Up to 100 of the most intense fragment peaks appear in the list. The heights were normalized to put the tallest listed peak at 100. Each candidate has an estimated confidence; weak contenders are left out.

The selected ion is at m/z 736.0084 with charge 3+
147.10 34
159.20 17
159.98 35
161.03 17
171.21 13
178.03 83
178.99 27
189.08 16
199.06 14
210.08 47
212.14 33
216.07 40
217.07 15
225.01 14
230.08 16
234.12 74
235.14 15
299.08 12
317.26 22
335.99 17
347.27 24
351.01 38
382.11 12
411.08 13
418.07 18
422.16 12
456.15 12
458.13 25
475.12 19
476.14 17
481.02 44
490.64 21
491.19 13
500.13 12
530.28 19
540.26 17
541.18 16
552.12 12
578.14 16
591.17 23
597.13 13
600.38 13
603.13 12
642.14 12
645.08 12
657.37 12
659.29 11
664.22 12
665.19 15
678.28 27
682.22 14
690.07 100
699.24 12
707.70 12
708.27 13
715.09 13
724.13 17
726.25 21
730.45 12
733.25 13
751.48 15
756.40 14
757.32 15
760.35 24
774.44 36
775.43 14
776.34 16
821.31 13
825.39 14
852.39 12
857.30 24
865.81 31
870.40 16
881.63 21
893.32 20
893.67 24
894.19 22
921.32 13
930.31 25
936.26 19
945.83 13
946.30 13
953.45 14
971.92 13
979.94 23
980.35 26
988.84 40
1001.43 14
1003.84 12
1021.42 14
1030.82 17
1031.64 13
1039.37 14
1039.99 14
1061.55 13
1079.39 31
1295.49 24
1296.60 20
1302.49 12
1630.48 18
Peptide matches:
#1 KTSQLTDHSEE[Carbamidomethyl]TNSDELSK, 80%
#2 KTSQLTDHSE[Carbamidomethyl]ETNSDELSK, 10%
Neutral mass: 2205.003 Da
Fragment matches, taking the likeliest candidate: {"y1 +K": 147.10, "y2 +S": 234.12, "y3 +L": 347.27, "y5 +DE": 591.17, "y6 +S": 678.28, "y8 +TN": 893.32, "y9 +E[Carbamidomethyl]": 1079.39, "y11 +SE": 1295.49, "y15++": 881.63, "y16++ +Q": 945.83, "y17++ +S": 988.84, "y18++ +T": 1039.37, "b2 +KT": 230.08, "b3 +S": 317.26, "b3++": 159.20, "b6 +QLT": 659.29, "b11++": 657.37, "b15++": 865.81, "b16++ +E": 930.31, "y2-H2O": 216.07, "b2-H2O": 212.14, "b3-H2O": 299.08, "b7-NH3": 757.32, "y9++ or b5-H2O": 540.26, "b12++ or y12-H2O++": 707.70, "b7 or y13++": 774.44, "y11 M+1": 1296.60}

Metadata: The digestion used trypsin. Method used for fragmentation: HCD. Fragments were measured at unit resolution, so match them within 0.5 m/z.